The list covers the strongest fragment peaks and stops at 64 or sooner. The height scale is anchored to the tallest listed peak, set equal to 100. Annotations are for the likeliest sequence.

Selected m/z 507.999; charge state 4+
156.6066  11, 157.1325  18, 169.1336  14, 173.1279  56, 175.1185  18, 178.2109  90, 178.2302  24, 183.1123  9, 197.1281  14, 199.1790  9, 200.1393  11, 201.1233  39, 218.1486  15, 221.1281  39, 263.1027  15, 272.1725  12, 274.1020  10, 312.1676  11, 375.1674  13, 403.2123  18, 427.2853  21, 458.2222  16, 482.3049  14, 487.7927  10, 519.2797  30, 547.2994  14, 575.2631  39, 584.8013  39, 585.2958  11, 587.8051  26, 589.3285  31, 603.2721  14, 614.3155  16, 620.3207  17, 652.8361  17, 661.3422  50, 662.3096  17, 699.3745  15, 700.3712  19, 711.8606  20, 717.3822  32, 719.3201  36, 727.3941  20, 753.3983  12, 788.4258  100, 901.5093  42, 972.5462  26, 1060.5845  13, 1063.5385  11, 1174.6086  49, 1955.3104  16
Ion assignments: y1 +R = 175.1185; y2 +P = 272.1725; y3 +M = 403.2123; y5 +GD = 575.2631; y7 +GS = 719.3201; y13^2 = 603.2721; b4 = 614.3155; b5 +L = 727.3941; b9^2 = 519.2797; b10^2 +M = 584.8013; b11^2 +A = 620.3207
Interpretation: YK(+114.04)HALPVGGMAAGSGDMPR
Conf.: 99%
Modified residues: a diglycine remnant of ubiquitin on K2
Molecular formula: C86H137N27O26S2
Calculated mass: 2027.9669 Da
Explained intensity: 21%
Bonds covered: 11 of 18
Taxon: Homo sapiens
Order taken from the database: Y1-A4, V7-G9, G13-S14, G15-D16

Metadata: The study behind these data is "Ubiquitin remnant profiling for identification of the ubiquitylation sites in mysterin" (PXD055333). Taxonomy: Homo sapiens. Proteins were subjected to digestion with trypsin. Tandem mass spectra were obtained on Orbitrap Fusion Lumos by means of HCD fragmentation.